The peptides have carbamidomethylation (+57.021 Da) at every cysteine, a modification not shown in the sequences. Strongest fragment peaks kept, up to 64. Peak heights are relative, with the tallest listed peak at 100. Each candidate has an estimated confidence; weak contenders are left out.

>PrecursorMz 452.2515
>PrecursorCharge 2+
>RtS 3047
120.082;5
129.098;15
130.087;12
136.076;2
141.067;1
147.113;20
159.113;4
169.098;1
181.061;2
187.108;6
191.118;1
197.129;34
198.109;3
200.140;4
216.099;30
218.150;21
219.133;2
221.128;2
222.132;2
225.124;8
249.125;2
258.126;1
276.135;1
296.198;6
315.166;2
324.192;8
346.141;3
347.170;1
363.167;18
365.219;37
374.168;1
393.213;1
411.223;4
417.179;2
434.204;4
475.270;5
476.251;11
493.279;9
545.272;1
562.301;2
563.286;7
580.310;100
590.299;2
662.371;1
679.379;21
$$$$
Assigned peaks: 147.113 is y1, 218.150 is y2, 365.219 is y3, 493.279 is y4, 580.310 is y5, 679.379 is y6, 225.124 is b2, 324.192 is b3, 411.223 is b4, 130.087 is y1-NH3, 200.140 is y2-H2O, 475.270 is y4-H2O, 476.251 is y4-NH3, 562.301 is y5-H2O, 563.286 is y5-NH3, 393.213 is b4-H2O, 197.129 is a2, 296.198 is a3, 159.113 is int VS-CO, 169.098 is int VS-H2O, 187.108 is int VS, 216.099 is int SQ, 276.135 is int QF, 315.166 is int VSQ, 347.170 is int QFA, 363.167 is int SQF, 434.204 is int SQFA, 120.082 is imm F
Sequences that fit: {"[Gln->pyro-Glu]-QLVSQFAK": "confident, 99%"}
Elemental formula: C42H66N10O12
Precursor error: +2.5 ppm
Share of listed intensity explained: 90%
Species: Brucella abortus
Order not fixed by the main ion series: Q1-L2

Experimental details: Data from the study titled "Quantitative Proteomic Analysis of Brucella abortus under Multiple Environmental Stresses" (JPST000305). The sample is from Brucella abortus. Sample details: strain: 104-M; material: cells. For digestion, trypsin was used. The data come from Q Exactive.